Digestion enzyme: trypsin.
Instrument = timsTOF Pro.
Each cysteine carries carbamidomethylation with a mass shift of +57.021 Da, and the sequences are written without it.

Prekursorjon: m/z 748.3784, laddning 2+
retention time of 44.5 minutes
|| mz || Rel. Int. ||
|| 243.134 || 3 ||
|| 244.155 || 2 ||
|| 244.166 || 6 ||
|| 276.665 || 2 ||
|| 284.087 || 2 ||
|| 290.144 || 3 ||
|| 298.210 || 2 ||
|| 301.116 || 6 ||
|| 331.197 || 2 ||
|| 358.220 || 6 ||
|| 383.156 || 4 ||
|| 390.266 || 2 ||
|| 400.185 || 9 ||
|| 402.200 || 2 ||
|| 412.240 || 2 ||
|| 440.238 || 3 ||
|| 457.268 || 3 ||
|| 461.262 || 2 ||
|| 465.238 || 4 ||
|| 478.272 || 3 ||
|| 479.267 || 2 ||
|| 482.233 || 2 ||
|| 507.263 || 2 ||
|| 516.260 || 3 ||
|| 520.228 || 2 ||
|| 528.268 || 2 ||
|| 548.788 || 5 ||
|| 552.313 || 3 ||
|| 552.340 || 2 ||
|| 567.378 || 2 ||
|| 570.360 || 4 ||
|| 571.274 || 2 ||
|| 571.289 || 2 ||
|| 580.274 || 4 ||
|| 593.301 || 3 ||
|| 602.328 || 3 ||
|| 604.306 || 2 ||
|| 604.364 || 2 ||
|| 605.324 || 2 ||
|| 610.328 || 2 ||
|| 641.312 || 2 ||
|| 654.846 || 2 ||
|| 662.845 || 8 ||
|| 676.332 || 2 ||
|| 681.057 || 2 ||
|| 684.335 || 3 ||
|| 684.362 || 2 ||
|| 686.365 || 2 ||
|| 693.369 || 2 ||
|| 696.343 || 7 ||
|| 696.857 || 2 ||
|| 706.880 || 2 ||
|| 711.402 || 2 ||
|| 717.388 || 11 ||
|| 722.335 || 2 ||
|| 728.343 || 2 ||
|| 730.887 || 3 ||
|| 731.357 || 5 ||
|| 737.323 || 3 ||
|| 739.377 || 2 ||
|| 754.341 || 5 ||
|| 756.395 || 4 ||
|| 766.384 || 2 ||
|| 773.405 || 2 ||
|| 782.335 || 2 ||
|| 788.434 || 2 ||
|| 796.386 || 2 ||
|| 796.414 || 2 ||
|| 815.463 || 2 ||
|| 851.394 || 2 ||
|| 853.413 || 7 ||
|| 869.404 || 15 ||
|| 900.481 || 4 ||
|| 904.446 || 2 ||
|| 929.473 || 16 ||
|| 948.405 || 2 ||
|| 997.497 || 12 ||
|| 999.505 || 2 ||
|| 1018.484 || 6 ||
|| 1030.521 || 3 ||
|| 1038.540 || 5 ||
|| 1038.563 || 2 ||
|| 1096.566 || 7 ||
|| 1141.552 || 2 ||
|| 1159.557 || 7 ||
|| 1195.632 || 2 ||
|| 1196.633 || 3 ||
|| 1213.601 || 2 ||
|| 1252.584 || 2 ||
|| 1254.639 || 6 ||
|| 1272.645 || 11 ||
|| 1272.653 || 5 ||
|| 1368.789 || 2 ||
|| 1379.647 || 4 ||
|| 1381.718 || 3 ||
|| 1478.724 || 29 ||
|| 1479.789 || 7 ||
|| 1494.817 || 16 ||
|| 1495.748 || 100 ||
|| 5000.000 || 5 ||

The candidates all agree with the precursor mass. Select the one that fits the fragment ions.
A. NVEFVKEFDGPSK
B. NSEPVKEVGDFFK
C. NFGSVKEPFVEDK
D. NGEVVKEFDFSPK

Selected: D, NGEVVKEFDFSPK.

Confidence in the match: high, 99%
Peak identities: parent at 1495.748 | y7 at 869.404 | y8 at 997.497 | b4 at 400.185 | y11²⁺ at 662.845 | y9 at 1096.566 | b3 at 301.116 | y2 at 244.166 | b9 at 1018.484 | y9²⁺ at 548.788 | b7 at 756.395 | b4-NH3 at 383.156 | y5 at 593.301 | y12 at 1381.718 | y4 at 478.272 | y10 iso1 at 1196.633 | y10 at 1195.632 | y7-H2O at 851.394 | parent-H2O²⁺ at 739.377 | b5-NH3 at 482.233 | b6-NH3 at 610.328 | b11 at 1252.584 | y3 at 331.197 | b3-NH3 at 284.087